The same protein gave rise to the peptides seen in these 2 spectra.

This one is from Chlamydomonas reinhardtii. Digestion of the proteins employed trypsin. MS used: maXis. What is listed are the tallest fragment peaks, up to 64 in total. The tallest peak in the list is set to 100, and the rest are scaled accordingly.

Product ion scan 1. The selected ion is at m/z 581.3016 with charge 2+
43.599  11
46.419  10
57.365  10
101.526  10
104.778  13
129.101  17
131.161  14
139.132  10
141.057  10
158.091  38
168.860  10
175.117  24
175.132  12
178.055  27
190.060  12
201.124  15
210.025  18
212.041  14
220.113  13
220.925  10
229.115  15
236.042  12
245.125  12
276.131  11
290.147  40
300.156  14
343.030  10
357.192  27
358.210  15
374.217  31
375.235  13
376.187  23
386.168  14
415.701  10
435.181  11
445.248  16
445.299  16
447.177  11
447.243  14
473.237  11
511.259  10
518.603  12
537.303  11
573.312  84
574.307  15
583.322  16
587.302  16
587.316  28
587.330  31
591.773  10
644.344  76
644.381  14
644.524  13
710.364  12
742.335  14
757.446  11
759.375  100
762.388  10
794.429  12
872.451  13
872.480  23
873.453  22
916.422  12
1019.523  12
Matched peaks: y1 +R 175.117 | y4 +GAA 374.217 | y5 +A 445.248 | y6 +Q 573.312 | y7 +A 644.344 | y8 +D 759.375 | y9 +L 872.451 | y10 +F 1019.523 | b3 +AAF 290.147 | y1-NH3 158.091 | y4-NH3 357.192 | y8-NH3 742.335 | int. LDA 300.156 | int. FLD 376.187 | int. DAQA 386.168
Leading candidate: AAFLDAQAGAAR
P(correct): 0.99
Other candidates: n/a

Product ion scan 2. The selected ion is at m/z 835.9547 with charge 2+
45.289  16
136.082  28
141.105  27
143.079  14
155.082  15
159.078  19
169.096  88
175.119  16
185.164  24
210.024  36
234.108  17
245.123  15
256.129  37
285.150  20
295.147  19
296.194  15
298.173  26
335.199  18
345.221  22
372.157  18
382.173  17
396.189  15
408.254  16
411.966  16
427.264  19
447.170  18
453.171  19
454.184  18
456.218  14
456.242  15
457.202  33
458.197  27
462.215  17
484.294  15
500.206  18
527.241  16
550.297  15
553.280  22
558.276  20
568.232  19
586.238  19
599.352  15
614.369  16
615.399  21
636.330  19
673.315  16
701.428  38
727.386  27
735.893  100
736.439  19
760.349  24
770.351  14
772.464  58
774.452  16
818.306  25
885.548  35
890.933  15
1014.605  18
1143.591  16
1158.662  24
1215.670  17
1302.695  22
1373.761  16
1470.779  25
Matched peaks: y1 +R 175.119 | y3 +GL 345.221 | y7 701.428 | y8 +A 772.464 | y9 +L 885.548 | y10 +E 1014.605 | y12 +GS 1158.662 | y13 +G 1215.670 | y14 +S 1302.695 | y15 +A 1373.761 | y16 +P 1470.779 | y16++ 735.893 | b3 +SLP 298.173 | b5 +AS 456.242 | y4-NH3 427.264 | y16-NH3++ 727.386 | int. PAS 256.129 | int. PASGGS 457.202
Leading candidate: SLPASGGSELASAVVGLR
P(correct): 0.99
Other candidates: n/a

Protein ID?
GRIP domain-containing protein (CHLRE_05g236050v5, A0A2K3DSS4).